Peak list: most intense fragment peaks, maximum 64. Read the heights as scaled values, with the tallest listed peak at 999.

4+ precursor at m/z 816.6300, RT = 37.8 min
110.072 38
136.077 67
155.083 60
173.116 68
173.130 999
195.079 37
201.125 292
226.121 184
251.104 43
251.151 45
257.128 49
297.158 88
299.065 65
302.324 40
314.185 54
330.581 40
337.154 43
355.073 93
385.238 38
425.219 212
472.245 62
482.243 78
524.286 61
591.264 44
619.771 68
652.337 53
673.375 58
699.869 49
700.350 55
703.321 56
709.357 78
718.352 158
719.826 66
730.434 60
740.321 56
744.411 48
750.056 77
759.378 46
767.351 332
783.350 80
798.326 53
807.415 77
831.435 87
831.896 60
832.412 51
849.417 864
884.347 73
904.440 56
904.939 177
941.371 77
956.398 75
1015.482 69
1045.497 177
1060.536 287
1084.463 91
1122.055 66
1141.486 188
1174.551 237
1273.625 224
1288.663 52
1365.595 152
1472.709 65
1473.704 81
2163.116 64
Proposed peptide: TVDTDSHAEQGPAQQPQAQVEDADAFEHIK isolated at M+1 (70%) or TVDTDSHAEQGPAQ[+0.9840]QPQAQVEDADAFEHIK (10%) or TVDTDSHAEQGPAQQ[+0.9840]PQAQVEDADAFEHIK (5%)
Source protein: Midasin (MDN1, Q9NU22) | Residues: 5123-5152 | Protein's organism: Homo sapiens | Neutral mass: 3262.491 Da (M+1 peak)
Peaks accounted for for the first candidate: 110.072 immonium H, 155.083 internal-GP, 173.130 a2, 201.125 b2, 226.121 internal-QP, 251.151 internal-HI, 257.128 internal-QQ, 297.158 internal-PAQ, 425.219 internal-PAQQ, 482.243 internal-QQPQ, 524.286 internal-PQAQV, 619.771 b12++, 673.375 y5, 744.411 y6, 783.350 b15++, 849.417 y15++, 904.440 y16-H2O++, 904.939 y16-NH3++, 956.398 b9, 1045.497 y9, 1084.463 b10, 1141.486 b11, 1174.551 y10, 1273.625 y11, 1472.709 y13, 1473.704 y13 13C

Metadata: The sample was prepared from Homo sapiens. Digestion was done with trypsin. The experiment used HCD for fragmentation.